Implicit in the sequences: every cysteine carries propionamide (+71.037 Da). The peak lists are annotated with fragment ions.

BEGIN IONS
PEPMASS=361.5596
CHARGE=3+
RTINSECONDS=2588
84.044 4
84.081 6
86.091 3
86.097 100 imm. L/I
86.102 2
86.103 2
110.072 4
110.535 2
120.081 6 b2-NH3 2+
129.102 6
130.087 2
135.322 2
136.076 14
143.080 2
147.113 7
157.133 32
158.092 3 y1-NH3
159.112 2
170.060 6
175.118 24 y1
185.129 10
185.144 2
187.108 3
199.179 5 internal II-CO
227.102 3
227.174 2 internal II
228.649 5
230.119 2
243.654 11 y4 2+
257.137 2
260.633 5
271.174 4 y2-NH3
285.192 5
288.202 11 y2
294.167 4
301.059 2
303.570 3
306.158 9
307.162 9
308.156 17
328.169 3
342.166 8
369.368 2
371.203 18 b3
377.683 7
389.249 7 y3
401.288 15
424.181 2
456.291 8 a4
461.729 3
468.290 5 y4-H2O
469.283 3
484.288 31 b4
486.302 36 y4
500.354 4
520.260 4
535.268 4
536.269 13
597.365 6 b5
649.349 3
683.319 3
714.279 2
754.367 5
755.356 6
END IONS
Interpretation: VRDIIPTLR, 99%
PTMs: none
Molecular formula: C48H87N15O13
Monoisotopic mass: 1081.6608 Da
Bond coverage: 6 of 8
Protein match: 2-hydroxyacyl-CoA lyase 2 (ILVBL, A6QQT9)
Protein positions: 182-190
Protein's organism: Bos taurus
Measured neutral mass: 1081.657 Da
Residues the ladder does not order: V1-D3

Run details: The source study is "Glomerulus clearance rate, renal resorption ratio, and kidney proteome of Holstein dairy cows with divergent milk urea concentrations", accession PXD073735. Derived from Bos taurus. Proteolysis: trypsin. These spectra were measured on Q Exactive HF.